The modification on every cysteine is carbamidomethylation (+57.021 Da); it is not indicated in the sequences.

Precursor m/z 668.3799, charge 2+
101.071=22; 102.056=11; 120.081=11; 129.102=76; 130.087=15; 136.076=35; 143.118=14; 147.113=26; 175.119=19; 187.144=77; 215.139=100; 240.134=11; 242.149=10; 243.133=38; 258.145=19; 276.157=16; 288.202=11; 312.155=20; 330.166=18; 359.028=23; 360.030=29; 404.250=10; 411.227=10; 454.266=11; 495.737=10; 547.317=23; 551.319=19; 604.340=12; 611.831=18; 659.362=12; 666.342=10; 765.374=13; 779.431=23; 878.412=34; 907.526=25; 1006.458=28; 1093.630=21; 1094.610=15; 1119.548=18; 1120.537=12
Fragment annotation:
147.113  y(1)
276.157  y(2)
404.250  y(3)
551.319  y(4)
666.342  y(5)
779.431  y(6)
907.526  y(7)
454.266  y(7) 2+
1093.630  y(9)
547.317  y(9) 2+
611.831  y(10) 2+
243.133  b(2)
330.166  b(3)
129.102  y(1)-H2O
130.087  y(1)-NH3
258.145  y(2)-H2O
312.155  b(3)-H2O
411.227  b(4)-H2O
215.139  a(2)
102.056  immonium E
120.081  immonium F
First choice: IESVKLDFKEK
ID confidence: almost certain, 99%
Other contenders: none
Calculated mass: 1334.7446 Da; Error: +0.5 ppm; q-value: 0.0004; Source protein: Microtubule-associated protein 2 (Map2, P20357); Protein positions: 1726-1736; Taxon: Mus musculus

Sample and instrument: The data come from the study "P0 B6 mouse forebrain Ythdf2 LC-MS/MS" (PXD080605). Sample: Mus musculus. Recorded for this sample: strain: C57BL/6; material: forebrain; time: postnatal day 0; genotype: Mettl14 conditional knockout (Nestin-Cre); treatment: Ythdf2 antibody pull-down; extract: co-immunoprecipitation, in-gel digest. Protease: trypsin. The mass spectrometer used was Q Exactive Plus, with HCD as the fragmentation method.